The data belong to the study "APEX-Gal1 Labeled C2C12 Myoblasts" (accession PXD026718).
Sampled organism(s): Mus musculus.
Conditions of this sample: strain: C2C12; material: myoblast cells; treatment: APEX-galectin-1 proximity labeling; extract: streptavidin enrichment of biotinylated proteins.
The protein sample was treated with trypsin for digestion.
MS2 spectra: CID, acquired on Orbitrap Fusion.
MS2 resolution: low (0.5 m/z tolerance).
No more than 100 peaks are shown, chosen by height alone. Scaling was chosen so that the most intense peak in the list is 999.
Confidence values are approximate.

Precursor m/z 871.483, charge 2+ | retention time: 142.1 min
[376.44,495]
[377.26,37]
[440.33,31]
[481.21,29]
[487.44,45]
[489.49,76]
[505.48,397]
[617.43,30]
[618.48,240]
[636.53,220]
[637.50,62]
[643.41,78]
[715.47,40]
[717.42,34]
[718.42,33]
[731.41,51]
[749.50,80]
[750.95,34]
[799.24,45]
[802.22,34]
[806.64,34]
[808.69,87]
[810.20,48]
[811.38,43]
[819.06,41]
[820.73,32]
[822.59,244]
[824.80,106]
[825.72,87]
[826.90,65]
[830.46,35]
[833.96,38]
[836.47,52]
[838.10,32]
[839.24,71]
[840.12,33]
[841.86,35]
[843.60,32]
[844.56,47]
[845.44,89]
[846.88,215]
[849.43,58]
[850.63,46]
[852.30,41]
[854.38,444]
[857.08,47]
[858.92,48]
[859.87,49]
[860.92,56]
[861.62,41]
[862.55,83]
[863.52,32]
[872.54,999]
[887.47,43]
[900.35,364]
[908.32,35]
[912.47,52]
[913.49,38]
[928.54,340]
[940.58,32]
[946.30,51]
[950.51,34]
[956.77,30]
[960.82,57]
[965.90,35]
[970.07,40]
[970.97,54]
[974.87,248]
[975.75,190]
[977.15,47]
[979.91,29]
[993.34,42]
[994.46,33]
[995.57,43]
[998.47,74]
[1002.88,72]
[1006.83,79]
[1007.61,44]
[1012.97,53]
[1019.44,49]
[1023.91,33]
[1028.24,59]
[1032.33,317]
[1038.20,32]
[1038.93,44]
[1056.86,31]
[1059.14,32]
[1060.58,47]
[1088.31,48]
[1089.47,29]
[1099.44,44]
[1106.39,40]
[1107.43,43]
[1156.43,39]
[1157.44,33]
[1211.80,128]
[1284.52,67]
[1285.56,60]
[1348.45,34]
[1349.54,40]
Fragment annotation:
- y1, 376.44
- y1 isotope, 377.26
- b5-H2O, 440.33
- y2, 489.49
- y3-H2O, 618.48
- y3, 636.53
- y3 isotope, 637.50
- y4, 749.50
- b8, 830.46
- precursor-H2O²⁺, 862.55
Best match: GSLTVQDEYIFLK(tmt), probability 0.99
Mods: a TMT 6/10/11-plex tag on K13; Calculated mass: 1740.9501 Da; Intensity explained: 15%; Source protein: VPS10 domain-containing receptor SorCS2 (Sorcs2, Q9EPR5); Order not shown by the fragments: G1-E8